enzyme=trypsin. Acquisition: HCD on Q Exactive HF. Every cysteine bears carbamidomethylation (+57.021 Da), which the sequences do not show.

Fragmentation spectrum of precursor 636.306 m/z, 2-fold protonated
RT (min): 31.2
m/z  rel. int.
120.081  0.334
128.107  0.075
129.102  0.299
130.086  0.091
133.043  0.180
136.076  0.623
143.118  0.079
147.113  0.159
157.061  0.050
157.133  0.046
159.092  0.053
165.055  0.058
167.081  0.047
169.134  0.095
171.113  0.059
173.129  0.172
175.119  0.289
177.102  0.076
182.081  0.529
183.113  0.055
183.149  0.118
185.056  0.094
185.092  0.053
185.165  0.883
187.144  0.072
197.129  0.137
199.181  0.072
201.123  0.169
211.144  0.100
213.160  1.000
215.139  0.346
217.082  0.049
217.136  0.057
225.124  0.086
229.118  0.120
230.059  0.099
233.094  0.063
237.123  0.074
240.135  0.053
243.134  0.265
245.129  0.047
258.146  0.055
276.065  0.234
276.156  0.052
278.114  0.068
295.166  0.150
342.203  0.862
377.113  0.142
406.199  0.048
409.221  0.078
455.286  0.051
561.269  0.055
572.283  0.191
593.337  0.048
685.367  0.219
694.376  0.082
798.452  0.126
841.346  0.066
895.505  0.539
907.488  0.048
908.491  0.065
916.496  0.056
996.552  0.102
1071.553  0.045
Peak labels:
175.119,y1 +R
409.221,y3 +YA
572.283,y4 +Y
685.367,y5 +L
798.452,y6 +L
895.505,y7 +P
996.552,y8 +T
276.065,b2 +CD
377.113,b3 +T
133.043,a1
136.076,Y immonium
Rank 1: CDTPLLYYAR
Reliability: 0.99
Other contenders: none close
Modifications: only the fixed ones | Formula: C57H86N14O17S | Calculated monoisotopic mass: 1270.6016 Da | Explained intensity: 25% | Cleavages seen: 7 of 9 | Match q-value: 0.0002 | Neutral mass: 1270.597 Da | Order not fixed by the main ion series: C1-D2, Y8-A9